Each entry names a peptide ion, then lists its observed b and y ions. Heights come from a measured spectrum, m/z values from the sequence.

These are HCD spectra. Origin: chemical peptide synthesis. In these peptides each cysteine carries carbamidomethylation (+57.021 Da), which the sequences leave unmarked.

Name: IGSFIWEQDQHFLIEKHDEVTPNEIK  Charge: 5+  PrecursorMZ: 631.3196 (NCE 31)
• 147.11 (43) y1
• 171.11 (38) b2
• 258.14 (31) b3
• 260.20 (43) y2
• 300.67 (27) y5++
• 405.21 (83) b4
• 503.28 (6) y4
• 518.30 (27) b5
• 591.29 (73) y10++
• 600.34 (100) y5
• 650.34 (8) y16+++
• 655.34 (37) y11++
• 701.38 (45) y6
• 704.38 (11) b6
• 719.86 (31) y12++
• 731.37 (30) y18+++
• 774.06 (31) y19+++
• 776.40 (30) y13++
• 800.45 (20) y7
• 817.07 (47) y20+++
• 818.07 (23) b20+++
• 832.95 (10) y14++
• 879.10 (40) y21+++
• 906.48 (28) y15++
• 929.49 (18) y8
• 1044.52 (35) y9
• 1181.58 (20) y10

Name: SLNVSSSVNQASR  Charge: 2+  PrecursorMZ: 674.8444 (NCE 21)
• 175.12 (4) y1
• 201.12 (11) b2
• 262.15 (9) y2
• 315.17 (42) b3
• 333.19 (9) y3
• 414.23 (45) b4
• 461.25 (5) y4
• 468.23 (1) y9++
• 501.27 (15) b5
• 517.76 (1) y10++
• 574.79 (34) y11++
• 575.29 (36) y5
• 588.30 (4) b6
• 631.33 (2) y12++
• 674.36 (22) y6
• 761.39 (21) y7
• 774.40 (3) b8
• 848.42 (36) y8
• 888.44 (1) b9
• 935.45 (100) y9
• 1016.50 (3) b10
• 1034.52 (16) y10
• 1087.54 (3) b11
• 1148.57 (10) y11
• 1174.57 (1) b12

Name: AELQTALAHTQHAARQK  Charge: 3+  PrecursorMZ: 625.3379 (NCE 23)
• 147.11 (2) y1
• 201.09 (42) b2
• 314.17 (16) b3
• 442.23 (9) b4
• 538.79 (10) y9++
• 543.28 (9) b5
• 574.31 (18) y10++
• 614.31 (2) b6
• 630.85 (26) y11++
• 666.37 (42) y12++
• 716.89 (100) y13++
• 780.92 (71) y14++
• 837.46 (65) y15++
• 838.46 (20) y7

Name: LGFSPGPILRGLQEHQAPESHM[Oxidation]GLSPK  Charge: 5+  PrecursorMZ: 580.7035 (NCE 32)
• 147.11 (17) y1
• 171.11 (80) b2
• 244.17 (64) y2
• 318.18 (34) b3
• 331.20 (23) y3
• 393.20 (16) y7++
• 405.21 (27) b4
• 436.72 (57) y8++
• 478.90 (12) y13+++
• 501.24 (3) y9++
• 501.30 (28) y5
• 549.77 (41) y10++
• 559.29 (5) b6
• 585.28 (17) y11++
• 601.33 (11) b17+++
• 648.34 (32) y6
• 649.31 (25) y12++
• 711.03 (4) y19+++
• 717.84 (14) y13++
• 751.39 (21) b21+++
• 781.07 (44) y21+++
• 782.36 (9) y14++
• 785.40 (7) y7
• 800.08 (75) y22+++
• 800.40 (83) b22+++
• 832.43 (100) y23+++
• 861.44 (46) y24+++
• 872.43 (8) y8
• 1098.52 (41) y10
• 1169.56 (12) y11
• 1297.62 (4) y12